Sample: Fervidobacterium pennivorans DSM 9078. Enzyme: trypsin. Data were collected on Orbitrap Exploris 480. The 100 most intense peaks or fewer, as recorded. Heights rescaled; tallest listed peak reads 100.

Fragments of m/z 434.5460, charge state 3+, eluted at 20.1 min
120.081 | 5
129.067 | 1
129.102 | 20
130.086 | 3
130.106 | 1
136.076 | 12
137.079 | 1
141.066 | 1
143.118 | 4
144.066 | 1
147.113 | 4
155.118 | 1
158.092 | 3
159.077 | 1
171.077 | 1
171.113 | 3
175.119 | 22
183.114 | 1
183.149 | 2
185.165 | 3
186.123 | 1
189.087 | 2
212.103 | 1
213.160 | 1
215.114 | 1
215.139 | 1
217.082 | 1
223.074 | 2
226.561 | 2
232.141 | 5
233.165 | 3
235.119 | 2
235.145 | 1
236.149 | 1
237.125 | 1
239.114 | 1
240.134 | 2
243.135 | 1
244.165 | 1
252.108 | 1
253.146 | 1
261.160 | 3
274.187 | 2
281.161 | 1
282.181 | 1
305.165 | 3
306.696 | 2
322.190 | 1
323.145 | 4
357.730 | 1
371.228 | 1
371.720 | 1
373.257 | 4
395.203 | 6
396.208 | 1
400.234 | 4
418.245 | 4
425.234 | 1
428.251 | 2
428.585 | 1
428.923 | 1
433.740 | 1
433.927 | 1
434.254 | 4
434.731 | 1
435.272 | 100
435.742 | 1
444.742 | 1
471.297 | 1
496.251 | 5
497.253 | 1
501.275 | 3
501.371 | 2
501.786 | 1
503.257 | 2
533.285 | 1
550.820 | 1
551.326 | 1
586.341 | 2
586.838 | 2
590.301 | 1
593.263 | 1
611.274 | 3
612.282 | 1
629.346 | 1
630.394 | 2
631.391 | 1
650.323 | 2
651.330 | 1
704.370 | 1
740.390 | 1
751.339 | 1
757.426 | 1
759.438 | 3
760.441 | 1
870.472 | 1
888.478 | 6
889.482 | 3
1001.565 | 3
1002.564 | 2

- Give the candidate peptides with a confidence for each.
  ANHPLGTDTYGR
Probability: 99%

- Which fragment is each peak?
  136.076,imm(Y)
137.079,imm(Y) 13C
158.092,a2
175.119,y1
215.114,y2-NH3
232.141,y2
323.145,b3
395.203,y3
396.208,y3 13C
496.251,y4
497.253,y4 13C
533.285,b5
590.301,b6
593.263,y5-H2O
611.274,y5
612.282,y5 13C
751.339,y7-H2O